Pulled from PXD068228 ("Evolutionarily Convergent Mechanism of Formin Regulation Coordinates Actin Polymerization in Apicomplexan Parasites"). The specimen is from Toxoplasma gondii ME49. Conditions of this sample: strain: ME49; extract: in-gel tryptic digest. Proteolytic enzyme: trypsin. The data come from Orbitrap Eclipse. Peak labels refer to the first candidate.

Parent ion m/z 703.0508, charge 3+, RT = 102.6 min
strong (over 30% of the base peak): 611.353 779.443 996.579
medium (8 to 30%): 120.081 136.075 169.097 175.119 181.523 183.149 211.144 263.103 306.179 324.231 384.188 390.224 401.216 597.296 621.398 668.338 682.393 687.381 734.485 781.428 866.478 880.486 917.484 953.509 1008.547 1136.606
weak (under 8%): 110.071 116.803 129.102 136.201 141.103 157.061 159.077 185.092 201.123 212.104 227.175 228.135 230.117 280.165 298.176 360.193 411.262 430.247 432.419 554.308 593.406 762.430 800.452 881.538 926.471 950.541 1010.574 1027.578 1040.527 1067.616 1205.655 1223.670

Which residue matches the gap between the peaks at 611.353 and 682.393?
The gap is 71.040, which matches alanine (A), residue mass 71.037.

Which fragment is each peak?
779.443	y7
611.353	y5
996.579	b9
734.485	b7
621.398	b6
120.081	Imm-F
401.216	y3
866.478	y8
211.144	b2
183.149	a2
390.224	y7++
682.393	y6
175.119	y1
263.103	int. FD
306.179	y5++
953.509	y9
169.097	int. PA
324.231	b3
384.188	y3-NH3
298.176	int. PLS
881.538	b8
1067.616	b10
411.262	b4
1223.670	b12-H2O
1040.527	y10
141.103	int. PA-CO
593.406	a6
280.165	int. PLS-H2O
159.077	int. AS
185.092	int. SP
227.175	int. LL
201.123	int. LS

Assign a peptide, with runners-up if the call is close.
LPLSPLLFDASSSPAPLPER
Match confidence: high
Also possible: none found

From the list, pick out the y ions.
y1, y3, y5, y6, y7, y8, y9 and y10.

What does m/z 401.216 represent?
The signal at m/z 401.216 is annotated y3: the last 3 residues (PER), charge 1+.